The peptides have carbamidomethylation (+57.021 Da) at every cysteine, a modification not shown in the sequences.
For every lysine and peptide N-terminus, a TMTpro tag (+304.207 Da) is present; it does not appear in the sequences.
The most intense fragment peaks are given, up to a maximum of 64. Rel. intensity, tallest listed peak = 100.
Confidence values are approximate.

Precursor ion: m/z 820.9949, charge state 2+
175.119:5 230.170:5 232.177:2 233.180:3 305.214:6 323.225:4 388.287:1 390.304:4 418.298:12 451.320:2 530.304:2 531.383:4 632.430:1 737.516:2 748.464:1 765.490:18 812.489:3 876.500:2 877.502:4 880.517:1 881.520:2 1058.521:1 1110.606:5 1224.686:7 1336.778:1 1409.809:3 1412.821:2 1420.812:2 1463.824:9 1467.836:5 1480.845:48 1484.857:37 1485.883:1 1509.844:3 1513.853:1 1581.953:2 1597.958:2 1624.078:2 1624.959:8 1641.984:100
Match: LITEDASKR, probability 99%
PTMs: only the fixed ones
Elemental formula: C59[13C]14H127N15[15N]4O22
Calculated mass: 1639.9754 Da
Bonds covered: 6 of 8
Identified fragments:
175.119 5 y1
230.170 5 ?
232.177 2 ?
233.180 3 ?
305.214 6 cleaved tag
323.225 4 ?
388.287 1 ?
390.304 4 a1
418.298 12 b1
451.320 2 ?
530.304 2 ?
531.383 4 b2
632.430 1 b3
737.516 2 ?
748.464 1 y4-17
765.490 18 y4
812.489 3 precursor-17^2
876.500 2 b5
877.502 4 ?
880.517 1 y5
881.520 2 ?
1058.521 1 ?
1110.606 5 y7
1224.686 7 ?
1336.778 1 ?
1409.809 3 ?
1412.821 2 ?
1420.812 2 ?
1463.824 9 ?
1467.836 5 ?
1480.845 48 ?
1484.857 37 ?
1485.883 1 ?
1509.844 3 ?
1513.853 1 ?
1581.953 2 ?
1597.958 2 ?
1624.078 2 ?
1624.959 8 ?
1641.984 100 ?

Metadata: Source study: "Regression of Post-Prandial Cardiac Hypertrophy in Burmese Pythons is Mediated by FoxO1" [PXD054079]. Sample source (organism): Python bivittatus. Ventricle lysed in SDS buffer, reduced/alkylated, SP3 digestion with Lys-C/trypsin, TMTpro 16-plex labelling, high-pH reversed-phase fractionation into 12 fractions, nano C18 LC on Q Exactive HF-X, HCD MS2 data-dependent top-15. Sample details: material: heart ventricle tissue; mixed: pooled feeding timepoints (TMT multiplex). Enzyme: trypsin. Tandem mass spectra were obtained on Q Exactive HF-X. The software merged each recognised isotope cluster into one peak at charge 1.